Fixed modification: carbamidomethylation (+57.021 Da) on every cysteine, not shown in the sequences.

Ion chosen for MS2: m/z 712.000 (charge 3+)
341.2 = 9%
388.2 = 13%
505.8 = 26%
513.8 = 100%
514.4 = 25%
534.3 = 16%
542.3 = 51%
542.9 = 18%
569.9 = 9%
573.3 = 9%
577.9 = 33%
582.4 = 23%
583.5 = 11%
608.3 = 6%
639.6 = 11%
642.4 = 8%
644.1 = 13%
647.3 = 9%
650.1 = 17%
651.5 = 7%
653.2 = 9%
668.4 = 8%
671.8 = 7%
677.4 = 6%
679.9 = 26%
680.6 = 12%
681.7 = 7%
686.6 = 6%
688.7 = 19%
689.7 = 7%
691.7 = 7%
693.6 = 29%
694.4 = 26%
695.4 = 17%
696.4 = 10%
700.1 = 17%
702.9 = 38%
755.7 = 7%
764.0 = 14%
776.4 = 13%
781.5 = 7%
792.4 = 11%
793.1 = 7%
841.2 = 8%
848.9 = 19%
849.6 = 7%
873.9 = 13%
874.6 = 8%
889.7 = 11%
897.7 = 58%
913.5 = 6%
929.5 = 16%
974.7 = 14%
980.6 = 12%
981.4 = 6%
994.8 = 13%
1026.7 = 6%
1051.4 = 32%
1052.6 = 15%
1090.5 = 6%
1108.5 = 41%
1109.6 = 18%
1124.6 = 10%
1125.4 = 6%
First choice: GEPGPP(+15.99)GPAGFAGPP(+15.99)GADGQP(+15.99)GAK [low, 40%]; or GEPGPP(+15.99)GPAGFAGP(+15.99)PGADGQP(+15.99)GAK [very low, 30%]; or GEPGP(+15.99)PGPAGFAGPP(+15.99)GADGQP(+15.99)GAK [very low, 10%]; or GEPGP(+15.99)PGPAGFAGP(+15.99)PGADGQP(+15.99)GAK [very low, 10%]
Organism: Homo sapiens; Neutral mass: 2132.978 Da
Explained peaks, taking the likeliest candidate:
341.2 = 9% [b4+]
388.2 = 13% [y4+]
505.8 = 26% [unknown]
513.8 = 100% [y11++]
514.4 = 25% [unknown]
534.3 = 16% [unknown]
542.3 = 51% [y12++]
542.9 = 18% [unknown]
569.9 = 9% [unknown]
573.3 = 9% [y6+]
577.9 = 33% [y13++]
582.4 = 23% [unknown]
583.5 = 11% [unknown]
608.3 = 6% [b7+]
639.6 = 11% [unknown]
642.4 = 8% [y14-H2O++]
644.1 = 13% [unknown]
647.3 = 9% [unknown]
650.1 = 17% [unknown]
651.5 = 7% [unknown]
653.2 = 9% [unknown]
668.4 = 8% [unknown]
671.8 = 7% [unknown]
677.4 = 6% [a8+]
679.9 = 26% [y15++]
680.6 = 12% [unknown]
681.7 = 7% [unknown]
686.6 = 6% [unknown]
688.7 = 19% [b16++]
689.7 = 7% [unknown]
691.7 = 7% [unknown]
693.6 = 29% [unknown]
694.4 = 26% [unknown]
695.4 = 17% [unknown]
696.4 = 10% [unknown]
700.1 = 17% [unknown]
702.9 = 38% [unknown]
755.7 = 7% [unknown]
764.0 = 14% [y17++]
776.4 = 13% [b9+]
781.5 = 7% [b18++]
792.4 = 11% [y18++]
793.1 = 7% [unknown]
841.2 = 8% [unknown]
848.9 = 19% [y19++]
849.6 = 7% [unknown]
873.9 = 13% [b20++]
874.6 = 8% [unknown]
889.7 = 11% [unknown]
897.7 = 58% [y20++]
913.5 = 6% [unknown]
929.5 = 16% [y10+]
974.7 = 14% [y22++]
980.6 = 12% [b11+]
981.4 = 6% [b11+ M+1]
994.8 = 13% [b23++]
1026.7 = 6% [y11+]
1051.4 = 32% [b12+]
1052.6 = 15% [unknown]
1090.5 = 6% [b13-H2O+]
1108.5 = 41% [b13+]
1109.6 = 18% [b13+ M+1]
1124.6 = 10% [unknown]
1125.4 = 6% [unknown]

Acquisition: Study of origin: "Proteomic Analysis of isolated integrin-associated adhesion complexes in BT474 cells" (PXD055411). This one is from Homo sapiens. Recorded for this sample: strain: BT474; material: isolated integrin-associated adhesion complexes. Spectra from LTQ FT. MS2 resolution: low (0.5 m/z tolerance).